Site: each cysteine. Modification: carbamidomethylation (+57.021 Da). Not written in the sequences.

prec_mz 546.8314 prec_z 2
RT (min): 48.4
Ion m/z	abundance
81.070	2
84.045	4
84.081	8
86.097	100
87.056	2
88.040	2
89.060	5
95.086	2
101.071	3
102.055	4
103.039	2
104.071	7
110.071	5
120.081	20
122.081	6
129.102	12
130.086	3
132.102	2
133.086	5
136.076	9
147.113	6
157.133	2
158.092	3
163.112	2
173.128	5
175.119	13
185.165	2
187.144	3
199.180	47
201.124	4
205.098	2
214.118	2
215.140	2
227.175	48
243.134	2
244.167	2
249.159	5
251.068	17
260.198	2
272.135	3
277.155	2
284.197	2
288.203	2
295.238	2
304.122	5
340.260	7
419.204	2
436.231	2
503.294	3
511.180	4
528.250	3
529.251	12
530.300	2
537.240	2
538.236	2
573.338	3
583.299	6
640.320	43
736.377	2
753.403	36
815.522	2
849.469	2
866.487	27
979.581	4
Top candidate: LLILGFFNR (near certain)
Molecular formula: C54H85N13O11; Monoisotopic mass: 1091.6492 Da; Mass error: -0.8 ppm; Cleavages seen: 7 of 8
Marked peaks: 86.097 imm(L/I), 227.175 b2, 199.180 a2, 640.320 y5, 753.403 y6, 866.487 y7, 120.081 imm(F), 175.119 y1, 340.260 b3, 583.299 y4, 979.581 y8, 272.135 y2-NH3, 158.092 y1-NH3, 436.231 y3, 284.197 int. ILG, 736.377 y6-NH3, 205.098 int. GF, 87.056 imm(N), 419.204 y3-NH3, 849.469 y7-NH3

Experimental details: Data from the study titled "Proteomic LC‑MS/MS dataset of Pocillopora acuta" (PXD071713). Organism(s): Pocillopora acuta. Conditions of this sample: material: whole larvae (pool of 10); time: stage 4 settler. Proteins were proteolysed with trypsin. Instrument: Q Exactive HF, HCD.